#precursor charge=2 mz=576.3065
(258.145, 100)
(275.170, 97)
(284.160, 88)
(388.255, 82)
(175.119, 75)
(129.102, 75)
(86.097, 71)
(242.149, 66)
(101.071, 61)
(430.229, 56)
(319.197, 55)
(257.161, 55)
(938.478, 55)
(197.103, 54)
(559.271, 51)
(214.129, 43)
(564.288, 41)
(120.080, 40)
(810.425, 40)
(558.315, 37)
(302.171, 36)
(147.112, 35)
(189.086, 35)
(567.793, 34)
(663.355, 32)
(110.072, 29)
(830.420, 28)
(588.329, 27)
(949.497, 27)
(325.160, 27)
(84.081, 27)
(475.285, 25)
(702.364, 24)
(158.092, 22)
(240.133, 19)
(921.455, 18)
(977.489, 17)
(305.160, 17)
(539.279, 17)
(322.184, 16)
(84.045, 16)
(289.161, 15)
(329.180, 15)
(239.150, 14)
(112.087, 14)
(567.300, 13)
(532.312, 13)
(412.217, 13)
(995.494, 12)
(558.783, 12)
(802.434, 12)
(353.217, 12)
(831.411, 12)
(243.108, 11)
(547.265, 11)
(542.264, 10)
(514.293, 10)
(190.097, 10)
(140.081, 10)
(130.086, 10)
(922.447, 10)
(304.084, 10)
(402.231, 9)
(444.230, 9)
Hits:
  GRQFVNQFR, probability 99%
Mods: none | Chemical formula: C51H78N18O13 | Precursor mass error: -1.0 ppm | Intensity explained: 38% | Bonds covered: 7 of 8 | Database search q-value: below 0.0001 | Observed mass: 1150.598 Da | Order not fixed by the main ion series: G1-R2
Interpreted peaks:
(258.145, 100) [n/a]
(275.170, 97) [n/a]
(284.160, 88) [n/a]
(388.255, 82) [n/a]
(175.119, 75) [y1]
(129.102, 75) [n/a]
(86.097, 71) [n/a]
(242.149, 66) [n/a]
(101.071, 61) [imm(Q)]
(430.229, 56) [n/a]
(319.197, 55) [n/a]
(257.161, 55) [n/a]
(938.478, 55) [y7]
(197.103, 54) [b2-NH3]
(559.271, 51) [n/a]
(214.129, 43) [b2]
(564.288, 41) [y4]
(120.080, 40) [imm(F)]
(810.425, 40) [y6]
(558.315, 37) [n/a]
(302.171, 36) [n/a]
(147.112, 35) [n/a]
(189.086, 35) [n/a]
(567.793, 34) [parent-NH3++]
(663.355, 32) [y5]
(110.072, 29) [n/a]
(830.420, 28) [b7]
(588.329, 27) [b5]
(949.497, 27) [a8]
(325.160, 27) [b3-NH3]
(84.081, 27) [n/a]
(475.285, 25) [n/a]
(702.364, 24) [b6]
(158.092, 22) [y1-NH3]
(240.133, 19) [n/a]
(921.455, 18) [y7-NH3]
(977.489, 17) [b8]
(305.160, 17) [y2-NH3]
(539.279, 17) [y8-NH3++]
(322.184, 16) [y2]
(84.045, 16) [imm(Q-NH3)]
(289.161, 15) [n/a]
(329.180, 15) [n/a]
(239.150, 14) [n/a]
(112.087, 14) [imm(R-NH3)]
(567.300, 13) [parent-H2O++]
(532.312, 13) [n/a]
(412.217, 13) [n/a]
(995.494, 12) [n/a]
(558.783, 12) [n/a]
(802.434, 12) [a7]
(353.217, 12) [n/a]
(831.411, 12) [n/a]
(243.108, 11) [n/a]
(547.265, 11) [y4-NH3]
(542.264, 10) [n/a]
(514.293, 10) [n/a]
(190.097, 10) [n/a]
(140.081, 10) [n/a]
(130.086, 10) [n/a]
(922.447, 10) [n/a]
(304.084, 10) [n/a]
(402.231, 9) [n/a]
(444.230, 9) [n/a]

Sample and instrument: Sample organism: Maribacter sp. MAR_2009_72. Conditions of this sample: strain: MAR_2009_72 (DSM 29384); material: cells; medium: HaHa_100V with 0.3 g/L casamino acids; treatment: galactose; dose: 2 g/L; time: harvest at OD600 0.25. Digested with trypsin. Fragmentation by HCD; spectra measured on Q Exactive HF.